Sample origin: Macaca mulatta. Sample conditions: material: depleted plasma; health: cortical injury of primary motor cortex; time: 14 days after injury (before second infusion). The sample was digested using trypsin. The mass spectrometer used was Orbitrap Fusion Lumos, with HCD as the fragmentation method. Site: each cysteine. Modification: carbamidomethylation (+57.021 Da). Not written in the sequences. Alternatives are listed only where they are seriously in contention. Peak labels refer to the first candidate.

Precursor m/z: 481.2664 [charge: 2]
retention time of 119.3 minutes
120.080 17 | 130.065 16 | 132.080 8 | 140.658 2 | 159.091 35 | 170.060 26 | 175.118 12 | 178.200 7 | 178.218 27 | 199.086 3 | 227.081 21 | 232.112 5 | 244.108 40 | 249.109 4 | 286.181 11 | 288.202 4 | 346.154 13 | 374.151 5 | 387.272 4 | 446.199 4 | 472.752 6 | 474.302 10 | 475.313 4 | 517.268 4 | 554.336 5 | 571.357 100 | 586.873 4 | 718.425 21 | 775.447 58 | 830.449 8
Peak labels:
* 120.080 = F immonium
* 159.091 = W immonium
* 175.118 = y1
* 244.108 = b2
* 286.181 = y5(2+)
* 288.202 = y2
* 387.272 = y3
* 472.752 = parent-17(2+)
* 474.302 = y4
* 554.336 = y5-17
* 571.357 = y5
* 718.425 = y6
* 775.447 = y7
Proposed peptide: WGFPSVLR (confident, 99%)
Modified residues: none
Chemical formula: C47H68N12O10
Mass error: +0.1 ppm
Intensity explained: 67%
Cleavages seen: 7 of 7
Specificity: one end was not made by the enzyme
Residues whose order the peaks leave open: none